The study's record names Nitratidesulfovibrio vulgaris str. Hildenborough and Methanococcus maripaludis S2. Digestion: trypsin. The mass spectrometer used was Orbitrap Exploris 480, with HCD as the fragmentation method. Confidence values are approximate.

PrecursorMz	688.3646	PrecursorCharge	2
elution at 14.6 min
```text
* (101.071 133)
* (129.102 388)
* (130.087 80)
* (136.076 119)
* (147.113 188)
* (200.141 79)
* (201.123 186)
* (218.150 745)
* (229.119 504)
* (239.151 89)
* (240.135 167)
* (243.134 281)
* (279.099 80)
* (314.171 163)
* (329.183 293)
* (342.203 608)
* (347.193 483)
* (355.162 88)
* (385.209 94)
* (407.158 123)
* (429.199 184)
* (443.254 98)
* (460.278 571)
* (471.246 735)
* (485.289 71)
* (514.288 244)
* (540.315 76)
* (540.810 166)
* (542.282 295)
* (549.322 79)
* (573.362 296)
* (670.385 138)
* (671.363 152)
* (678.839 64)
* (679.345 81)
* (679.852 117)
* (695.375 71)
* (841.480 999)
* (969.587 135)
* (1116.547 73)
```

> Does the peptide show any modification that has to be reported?
No modifications to list.

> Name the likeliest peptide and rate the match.
YDQKPQELNIK
How sure: high

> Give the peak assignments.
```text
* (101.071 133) [imm. Q]
* (129.102 388) [y1-H2O]
* (130.087 80) [y1-NH3]
* (136.076 119) [imm. Y]
* (147.113 188) [y1]
* (200.141 79) [?]
* (201.123 186) [?]
* (218.150 745) [?]
* (229.119 504) [?]
* (239.151 89) [?]
* (240.135 167) [?]
* (243.134 281) [?]
* (279.099 80) [b2]
* (314.171 163) [?]
* (329.183 293) [?]
* (342.203 608) [?]
* (347.193 483) [?]
* (355.162 88) [int PQE]
* (385.209 94) [?]
* (407.158 123) [b3]
* (429.199 184) [?]
* (443.254 98) [?]
* (460.278 571) [?]
* (471.246 735) [?]
* (485.289 71) [y8 2+]
* (514.288 244) [?]
* (540.315 76) [y9-H2O 2+]
* (540.810 166) [y9-NH3 2+]
* (542.282 295) [?]
* (549.322 79) [y9 2+]
* (573.362 296) [?]
* (670.385 138) [?]
* (671.363 152) [?]
* (678.839 64) [?]
* (679.345 81) [?]
* (679.852 117) [p-NH3 2+]
* (695.375 71) [int PQELNI]
* (841.480 999) [y7]
* (969.587 135) [y8]
* (1116.547 73) [b9]
```

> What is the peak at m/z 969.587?
m/z 969.587 corresponds to y8, i.e. the last 8 residues (KPQELNIK), charge 1+.

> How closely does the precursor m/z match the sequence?
Taking 688.3644 as the calculated m/z, the error equals +0.2 ppm.

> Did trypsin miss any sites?
No site was missed.